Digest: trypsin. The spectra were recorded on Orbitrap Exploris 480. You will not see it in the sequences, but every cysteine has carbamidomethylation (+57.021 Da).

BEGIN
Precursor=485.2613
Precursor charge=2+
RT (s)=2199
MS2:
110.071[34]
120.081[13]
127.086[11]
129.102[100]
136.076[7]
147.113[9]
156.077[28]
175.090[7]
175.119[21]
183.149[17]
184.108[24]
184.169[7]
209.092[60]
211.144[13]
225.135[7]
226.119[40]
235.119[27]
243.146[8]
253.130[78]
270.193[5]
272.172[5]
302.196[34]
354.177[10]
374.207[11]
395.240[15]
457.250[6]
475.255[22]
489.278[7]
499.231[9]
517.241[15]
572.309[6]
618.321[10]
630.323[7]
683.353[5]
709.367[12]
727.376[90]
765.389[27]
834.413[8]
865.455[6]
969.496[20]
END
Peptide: NKPIYTPH (confidence 0.99)
Chemical formula: C45H68N12O12 | Precursor error: +0.1 ppm | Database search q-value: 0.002 | Neutral mass: 968.508 Da | Specificity: one end was not made by the enzyme | Residues whose order the peaks leave open: N1-K2
What each peak is:
m/z 727.38: y6
m/z 253.13: y2
m/z 226.12: b2-NH3
m/z 110.07: immonium H
m/z 156.08: y1
m/z 235.12: y2-H2O
m/z 475.26: internal PIYT
m/z 183.15: internal PI-CO
m/z 517.24: y4
m/z 211.14: internal PI
m/z 709.37: y6-H2O
m/z 374.21: internal PIY
m/z 354.18: y3
m/z 499.23: y4-H2O
m/z 243.15: b2
m/z 630.32: y5
m/z 136.08: immonium Y
m/z 225.14: b2-H2O
m/z 572.31: internal PIYTP